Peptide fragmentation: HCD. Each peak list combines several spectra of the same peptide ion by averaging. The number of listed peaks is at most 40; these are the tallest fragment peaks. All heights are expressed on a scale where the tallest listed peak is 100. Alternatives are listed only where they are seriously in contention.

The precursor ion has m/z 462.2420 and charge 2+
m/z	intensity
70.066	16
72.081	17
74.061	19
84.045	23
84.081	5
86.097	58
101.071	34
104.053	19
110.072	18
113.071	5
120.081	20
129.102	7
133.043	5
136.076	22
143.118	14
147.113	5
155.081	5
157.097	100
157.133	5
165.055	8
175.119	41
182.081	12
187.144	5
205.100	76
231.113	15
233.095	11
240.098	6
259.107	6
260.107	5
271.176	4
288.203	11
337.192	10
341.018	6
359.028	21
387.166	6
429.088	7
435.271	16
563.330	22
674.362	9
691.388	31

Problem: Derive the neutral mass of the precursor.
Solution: Subtract 1.00728 from the m/z and multiply the result by 2: 922.469 Da.

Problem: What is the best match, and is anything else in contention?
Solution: TMQQFLR (0.99)

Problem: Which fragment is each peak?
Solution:
- a1, 74.061
- Imm-Q-NH3, 84.045
- Imm-L/I, 86.097
- Imm-Q, 101.071
- Imm-M, 104.053
- Imm-F, 120.081
- y1, 175.119
- a2, 205.100
- b2, 233.095
- int(MQ), 260.107
- y2-NH3, 271.176
- y2, 288.203
- y3, 435.271
- y4, 563.330
- y5-NH3, 674.362
- y5, 691.388

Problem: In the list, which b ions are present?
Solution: b2.

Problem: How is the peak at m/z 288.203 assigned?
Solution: Peak at m/z 288.203, assigned y2: the last 2 residues (LR), charge 1+.